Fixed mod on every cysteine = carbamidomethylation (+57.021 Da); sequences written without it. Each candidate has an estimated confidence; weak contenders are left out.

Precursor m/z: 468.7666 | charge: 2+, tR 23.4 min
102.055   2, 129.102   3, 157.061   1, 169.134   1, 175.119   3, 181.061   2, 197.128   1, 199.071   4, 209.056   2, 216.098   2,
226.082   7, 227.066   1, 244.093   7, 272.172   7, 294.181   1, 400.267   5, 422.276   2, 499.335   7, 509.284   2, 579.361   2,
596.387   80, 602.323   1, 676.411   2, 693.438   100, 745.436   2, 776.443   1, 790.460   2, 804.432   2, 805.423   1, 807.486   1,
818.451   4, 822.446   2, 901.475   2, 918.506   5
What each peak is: 175.12 -> y1, 272.17 -> y2, 400.27 -> y3, 499.34 -> y4, 596.39 -> y5, 693.44 -> y6, 807.49 -> y7, 244.09 -> b2, 579.36 -> y5-NH3, 676.41 -> y6-NH3, 790.46 -> y7-NH3, 226.08 -> b2-H2O, 227.07 -> b2-NH3, 102.06 -> a1, 216.10 -> a2, 169.13 -> int. PV-CO, 197.13 -> int. PV, 294.18 -> int. PPV, 422.28 -> int. PPVK
Call: ENPPVKPR, 0.99
Modifications: none; Formula: C41H69N13O12; Calculated mass: 935.5189 Da; Error: -0.2 ppm; Intensity explained: 87%; Cleavages seen: 7 of 7; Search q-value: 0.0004; Observed mass: 935.519 Da

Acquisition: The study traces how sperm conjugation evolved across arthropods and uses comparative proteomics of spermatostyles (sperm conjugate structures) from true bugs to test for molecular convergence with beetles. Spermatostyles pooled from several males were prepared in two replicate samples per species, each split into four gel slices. The sample: organism: Cuerna striata; material: spermatostyles (pooled from several males); extract: SDS-PAGE gel slice, in-gel tryptic digest; fraction: gel slice 4. The digestion used trypsin. MS/MS acquired on Orbitrap Fusion Lumos.